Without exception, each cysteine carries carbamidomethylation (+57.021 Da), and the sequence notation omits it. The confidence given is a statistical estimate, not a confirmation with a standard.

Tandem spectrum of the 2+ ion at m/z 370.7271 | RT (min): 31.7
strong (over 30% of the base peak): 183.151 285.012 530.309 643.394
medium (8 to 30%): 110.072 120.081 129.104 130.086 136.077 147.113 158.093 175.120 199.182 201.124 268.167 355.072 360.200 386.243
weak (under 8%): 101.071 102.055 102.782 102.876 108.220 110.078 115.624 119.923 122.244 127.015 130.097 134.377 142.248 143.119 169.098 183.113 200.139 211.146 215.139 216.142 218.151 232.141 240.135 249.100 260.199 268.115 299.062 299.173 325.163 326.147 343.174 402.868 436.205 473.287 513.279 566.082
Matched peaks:
- y_5, 530.309
- y_6, 643.394
- a_2, 183.151
- y_1, 175.120
- y_3, 360.200
- b_3, 268.167
- y_1-NH3, 158.093
- y_3-NH3, 343.174
- b_2, 211.146
- y_2, 232.141
- y_5-NH3, 513.279
- internal GIQ, 299.173
- y_4, 473.287
- immonium Q, 101.071
Likeliest peptide: PLGIQGR, 0.50 / PIGIQGR, 0.50
The sequence fits with Ile and with Leu.

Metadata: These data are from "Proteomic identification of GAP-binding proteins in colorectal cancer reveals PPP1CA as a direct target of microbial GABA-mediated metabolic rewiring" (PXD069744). The sample was sourced from Homo sapiens. Conditions of this sample: strain: RKO; material: cell lysate; health: colorectal cancer; treatment: glyceraldehyde 3-phosphate. Digested with trypsin. The measurements used Orbitrap Fusion Lumos as the mass spectrometer and HCD for fragmentation.